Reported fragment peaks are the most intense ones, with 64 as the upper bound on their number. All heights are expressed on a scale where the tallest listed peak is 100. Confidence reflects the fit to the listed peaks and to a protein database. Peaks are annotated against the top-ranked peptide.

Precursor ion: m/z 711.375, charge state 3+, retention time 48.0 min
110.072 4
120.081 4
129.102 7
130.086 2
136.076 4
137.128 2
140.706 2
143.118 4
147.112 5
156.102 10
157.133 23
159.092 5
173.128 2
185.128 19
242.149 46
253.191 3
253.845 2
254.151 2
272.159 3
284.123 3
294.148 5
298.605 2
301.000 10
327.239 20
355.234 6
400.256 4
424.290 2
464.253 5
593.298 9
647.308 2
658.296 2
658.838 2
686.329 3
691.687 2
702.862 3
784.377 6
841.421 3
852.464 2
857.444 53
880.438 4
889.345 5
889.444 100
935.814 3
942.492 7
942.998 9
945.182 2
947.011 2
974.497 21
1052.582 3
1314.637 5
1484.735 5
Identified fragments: 147.11 [y1+ +K], 294.15 [y2+ +M[Oxidation]], 464.25 [y4+ +GL], 784.38 [y13++], 889.44 [y15++ +PL], 974.50 [y17++ +GL], 185.13 [b2+ +AL], 242.15 [b3+ +G], 355.23 [b4+ +L], 129.10 [y1-H2O+], 130.09 [y1-NH3+], 400.26 [y4-CH4SO+], 857.44 [y15-CH4SO++], 880.44 [y15-H2O++], 942.49 [y17-CH4SO++], 157.13 [a2+], 327.24 [a4+], 943.00 [y17-CH4SO++ isotope]
Peptide: ALGLPLERPK[Lactyl]SMSTDGLM[Oxidation]K (unlikely, 35%)
Precursor neutral mass: 2131.103 Da

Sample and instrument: The sample originates from Frankliniella sp. BIOUG14947-G11. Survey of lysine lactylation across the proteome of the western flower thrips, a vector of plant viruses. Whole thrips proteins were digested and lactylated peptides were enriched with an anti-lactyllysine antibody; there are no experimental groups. The digest was prepared with trypsin. Acquisition: HCD on Q Exactive HF.